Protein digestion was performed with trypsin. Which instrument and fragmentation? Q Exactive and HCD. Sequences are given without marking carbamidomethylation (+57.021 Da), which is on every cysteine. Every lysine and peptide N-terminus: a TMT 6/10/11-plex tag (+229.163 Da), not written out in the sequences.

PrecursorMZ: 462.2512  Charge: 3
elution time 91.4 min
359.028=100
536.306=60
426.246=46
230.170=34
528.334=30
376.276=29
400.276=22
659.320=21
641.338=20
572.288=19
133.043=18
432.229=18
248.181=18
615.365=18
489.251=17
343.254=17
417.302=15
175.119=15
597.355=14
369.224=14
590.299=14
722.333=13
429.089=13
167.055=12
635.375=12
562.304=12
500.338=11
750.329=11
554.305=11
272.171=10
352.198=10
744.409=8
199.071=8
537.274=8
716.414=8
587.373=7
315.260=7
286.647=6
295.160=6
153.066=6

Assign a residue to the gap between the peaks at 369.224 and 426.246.
That is a gap of 57.022, so it matches glycine (G) (residue mass 57.021).

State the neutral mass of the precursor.
1383.732 Da [(m/z − 1.00728) × 3].

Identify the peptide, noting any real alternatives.
- LGQSESQGPPR, probability 99%

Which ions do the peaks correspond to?
175.119 (y(1)), 230.170 (intact tag), 272.171 (y(2)), 315.260 (a(1)), 343.254 (b(1)), 352.198 (y(3)-NH3), 369.224 (y(3)), 400.276 (b(2)), 426.246 (y(4)), 500.338 (a(3)), 528.334 (b(3)), 537.274 (y(5)-NH3), 554.305 (y(5)), 587.373 (a(4)), 597.355 (b(4)-H2O), 615.365 (b(4)), 641.338 (y(6)), 716.414 (a(5)), 744.409 (b(5))